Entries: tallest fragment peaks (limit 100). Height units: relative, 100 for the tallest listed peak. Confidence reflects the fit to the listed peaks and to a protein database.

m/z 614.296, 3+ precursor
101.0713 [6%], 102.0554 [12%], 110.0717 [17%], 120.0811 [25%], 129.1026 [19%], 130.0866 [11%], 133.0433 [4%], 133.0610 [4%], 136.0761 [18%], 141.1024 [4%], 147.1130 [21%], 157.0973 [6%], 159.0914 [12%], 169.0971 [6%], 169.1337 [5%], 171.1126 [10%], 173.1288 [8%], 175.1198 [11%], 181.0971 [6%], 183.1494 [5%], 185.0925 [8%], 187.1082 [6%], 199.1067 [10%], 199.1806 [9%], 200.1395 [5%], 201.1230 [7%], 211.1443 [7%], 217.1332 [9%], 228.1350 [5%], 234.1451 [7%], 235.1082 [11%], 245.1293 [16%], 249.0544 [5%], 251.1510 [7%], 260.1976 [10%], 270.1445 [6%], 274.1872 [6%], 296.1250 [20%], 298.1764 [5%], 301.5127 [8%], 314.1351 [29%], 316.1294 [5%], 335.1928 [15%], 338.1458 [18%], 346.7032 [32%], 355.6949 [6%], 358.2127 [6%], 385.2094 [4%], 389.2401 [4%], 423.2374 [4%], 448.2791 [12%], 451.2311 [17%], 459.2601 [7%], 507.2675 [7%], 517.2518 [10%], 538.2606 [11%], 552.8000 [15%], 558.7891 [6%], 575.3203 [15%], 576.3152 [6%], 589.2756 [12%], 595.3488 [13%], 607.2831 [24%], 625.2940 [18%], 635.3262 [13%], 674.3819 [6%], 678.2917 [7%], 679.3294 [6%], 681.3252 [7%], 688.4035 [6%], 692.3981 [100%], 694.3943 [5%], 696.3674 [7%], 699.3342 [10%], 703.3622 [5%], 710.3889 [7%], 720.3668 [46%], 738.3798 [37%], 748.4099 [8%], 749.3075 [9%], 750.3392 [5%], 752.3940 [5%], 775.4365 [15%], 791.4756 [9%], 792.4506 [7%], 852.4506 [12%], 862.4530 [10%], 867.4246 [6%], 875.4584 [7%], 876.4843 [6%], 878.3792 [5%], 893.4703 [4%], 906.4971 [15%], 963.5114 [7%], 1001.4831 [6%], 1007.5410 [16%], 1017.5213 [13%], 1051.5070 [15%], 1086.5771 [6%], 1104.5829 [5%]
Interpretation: SPLYC(cam)GAESTSLWELK (very likely, 90%)
Modified residues: carbamidomethylation on C5; Theoretical neutral mass: 1839.8713 Da; Intensity explained: 17%; Order taken from the database: S1-P2, Y4-G6, A7-E8
Fragment ions: 102.0554 [imm. E], 129.1026 [y1-H2O], 130.0866 [y1-NH3], 133.0433 [imm. C(cam)], 136.0761 [imm. Y], 147.1130 [y1], 157.0973 [a2], 159.0914 [imm. W], 185.0925 [b2], 260.1976 [y2], 298.1764 [b3], 389.2401 [y3], 575.3203 [y4], 678.2917 [b6], 688.4035 [y5], 775.4365 [y6], 876.4843 [y7], 878.3792 [b8], 963.5114 [y8]

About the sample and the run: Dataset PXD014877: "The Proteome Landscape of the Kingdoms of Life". The sample: organism: Gallus gallus; fraction: high-pH fraction 7. The proteins had been digested by trypsin. The instrument was Q Exactive, and the fragmentation method was HCD.